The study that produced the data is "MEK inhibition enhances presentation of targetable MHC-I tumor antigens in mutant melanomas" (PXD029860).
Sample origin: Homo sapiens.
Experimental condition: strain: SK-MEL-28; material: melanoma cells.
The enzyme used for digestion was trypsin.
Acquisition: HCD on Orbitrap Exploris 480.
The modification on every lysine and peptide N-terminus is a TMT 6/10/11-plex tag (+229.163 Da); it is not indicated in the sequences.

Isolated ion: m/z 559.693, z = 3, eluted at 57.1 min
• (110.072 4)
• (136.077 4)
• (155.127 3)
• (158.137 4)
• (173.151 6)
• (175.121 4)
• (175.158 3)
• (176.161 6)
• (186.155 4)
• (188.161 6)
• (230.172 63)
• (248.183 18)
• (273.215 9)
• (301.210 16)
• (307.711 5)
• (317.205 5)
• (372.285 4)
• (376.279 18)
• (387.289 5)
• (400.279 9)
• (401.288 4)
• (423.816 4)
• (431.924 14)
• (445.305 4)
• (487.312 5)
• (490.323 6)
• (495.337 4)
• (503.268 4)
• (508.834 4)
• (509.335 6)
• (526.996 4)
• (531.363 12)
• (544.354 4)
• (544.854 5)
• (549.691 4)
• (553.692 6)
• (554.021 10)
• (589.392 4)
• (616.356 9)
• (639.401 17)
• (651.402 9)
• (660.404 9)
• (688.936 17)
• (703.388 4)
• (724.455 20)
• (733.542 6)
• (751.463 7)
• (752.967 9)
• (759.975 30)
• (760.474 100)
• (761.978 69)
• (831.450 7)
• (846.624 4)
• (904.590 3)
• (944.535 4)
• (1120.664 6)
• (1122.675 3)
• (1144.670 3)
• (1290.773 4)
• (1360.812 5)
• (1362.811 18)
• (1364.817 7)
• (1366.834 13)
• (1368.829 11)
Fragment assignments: 376.279 y1 +K | 733.542 y2 +K | 846.624 y3 +L | 423.816 y3^2+ | 531.363 y5^2+ +SQ | 639.401 y7^2+ +SE | 688.936 y8^2+ +V | 301.210 b1 +A | 400.279 b2 +V | 487.312 b3 +S | 616.356 b4 +E | 703.388 b5 +S | 831.450 b6 +Q | 944.535 b7 +L | 651.402 b8^2+ +K | 273.215 a1 | 372.285 a2 | 553.692 prec-H2O^3+ | 554.021 prec-NH3^3+ | 230.172 cleaved tag
Best hit: AVSESQLKK (confidence 0.99)
Monoisotopic mass: 1676.0441 Da
Explained intensity: 34%
Cleavages seen: 8 of 8
Species: Homo sapiens
Neutral mass: 1676.057 Da